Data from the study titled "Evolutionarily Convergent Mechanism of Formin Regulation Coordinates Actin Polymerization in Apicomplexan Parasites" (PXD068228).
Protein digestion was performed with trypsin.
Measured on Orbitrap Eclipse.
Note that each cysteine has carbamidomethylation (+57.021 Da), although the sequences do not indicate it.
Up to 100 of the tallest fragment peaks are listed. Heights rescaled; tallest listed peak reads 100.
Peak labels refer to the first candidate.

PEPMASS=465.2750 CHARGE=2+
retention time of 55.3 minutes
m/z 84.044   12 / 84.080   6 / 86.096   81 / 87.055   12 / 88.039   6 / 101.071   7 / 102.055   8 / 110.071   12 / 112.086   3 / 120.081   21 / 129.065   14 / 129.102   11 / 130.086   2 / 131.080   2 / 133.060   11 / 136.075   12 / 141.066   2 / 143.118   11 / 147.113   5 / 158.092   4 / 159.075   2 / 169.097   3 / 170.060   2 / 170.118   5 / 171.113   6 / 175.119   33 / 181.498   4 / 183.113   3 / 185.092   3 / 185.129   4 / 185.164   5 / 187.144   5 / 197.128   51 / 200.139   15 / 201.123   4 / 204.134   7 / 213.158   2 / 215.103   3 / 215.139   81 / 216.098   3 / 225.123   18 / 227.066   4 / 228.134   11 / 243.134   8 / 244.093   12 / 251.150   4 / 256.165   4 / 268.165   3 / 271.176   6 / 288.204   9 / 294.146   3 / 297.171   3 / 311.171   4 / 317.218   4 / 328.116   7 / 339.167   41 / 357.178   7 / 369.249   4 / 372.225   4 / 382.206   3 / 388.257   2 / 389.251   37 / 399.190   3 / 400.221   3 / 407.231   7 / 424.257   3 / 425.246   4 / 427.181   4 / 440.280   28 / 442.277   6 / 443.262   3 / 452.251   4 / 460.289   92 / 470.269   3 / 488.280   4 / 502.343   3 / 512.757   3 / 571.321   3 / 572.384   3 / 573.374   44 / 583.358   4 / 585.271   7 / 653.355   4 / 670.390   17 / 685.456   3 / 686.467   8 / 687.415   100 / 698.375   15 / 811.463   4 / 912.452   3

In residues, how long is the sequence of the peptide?
Number of residues: 8.

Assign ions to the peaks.
175.119 y1, 288.204 y2, 389.251 y3, 460.289 y4, 573.374 y5, 687.415 y6, 243.134 b2, 357.178 b3, 158.092 y1-17, 271.176 y2-17, 372.225 y3-17, 442.277 y4-18, 443.262 y4-17, 670.390 y6-17, 225.123 b2-18, 339.167 b3-18, 452.251 b4-18, 102.055 a1, 215.139 a2, 185.129 int(LA), 200.139 int(IN-28), 228.134 int(IN), 400.221 int(NLAT), 84.044 E-18 immonium, 86.096 L/I immonium, 87.055 N immonium, 112.086 R-17 immonium

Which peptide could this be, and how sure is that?
EINLATLR (prob. 99%)

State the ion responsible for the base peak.
m/z 687.415 is identified as y6, representing the last 6 residues (NLATLR), charge 1+.

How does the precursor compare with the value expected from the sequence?
We calculate m/z 465.2744, so the error is +1.4 ppm.

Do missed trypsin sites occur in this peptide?
None.